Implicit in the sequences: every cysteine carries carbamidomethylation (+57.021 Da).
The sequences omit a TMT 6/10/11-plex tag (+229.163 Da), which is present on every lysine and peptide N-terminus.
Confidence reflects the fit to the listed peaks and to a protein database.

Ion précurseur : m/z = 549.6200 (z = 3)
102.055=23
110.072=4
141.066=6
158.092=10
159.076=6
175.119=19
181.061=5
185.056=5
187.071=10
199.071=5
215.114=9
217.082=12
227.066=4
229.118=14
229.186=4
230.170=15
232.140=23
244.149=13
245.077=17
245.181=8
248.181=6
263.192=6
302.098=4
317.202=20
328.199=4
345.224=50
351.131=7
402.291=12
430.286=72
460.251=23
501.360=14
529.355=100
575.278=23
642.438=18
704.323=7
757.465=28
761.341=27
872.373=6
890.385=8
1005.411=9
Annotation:
y1 +R	175.119
y2 +G	232.140
y3 +L	345.224
y4 +D	460.251
y5 +D	575.278
y6 +E	704.323
y7 +G	761.341
y8 +E	890.385
y9 +D	1005.411
b1 +S	317.202
b2 +L	430.286
b3 +V	529.355
b4 +I	642.438
b5 +D	757.465
y1-NH3	158.092
y2-NH3	215.114
y3-NH3	328.199
y8-H2O	872.373
a2	402.291
a3	501.360
internal EG-CO	159.076
internal EG	187.071
internal DE-CO	217.082
internal DE-H2O	227.066
internal ID	229.118
internal DE	245.077
internal DEG	302.098
immonium E	102.055
cleaved tag	230.170
Candidate: SLVIDEGEDDLGR
Posterior probability: 99%
Chemical formula: C66[13C]4H116N17[15N]O27
Monoisotopic mass: 1645.8362 Da
Intensity explained: 90%
Bonds covered: 12 of 12
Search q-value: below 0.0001
Protein match: Copper chaperone for superoxide dismutase (Ccs, Q9WU84)
Precursor neutral mass: 1645.838 Da

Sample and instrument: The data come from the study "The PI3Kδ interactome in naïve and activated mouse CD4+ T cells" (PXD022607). The sample was taken from Mus musculus. The sample: material: CD4+ T cell blasts; extract: streptavidin affinity purification; mixed: p110δ-AviTag vs control pull-down, unstimulated vs TCR-stimulated. Digestion enzyme: trypsin. Mass spectrometer Q Exactive Plus, fragmentation HCD.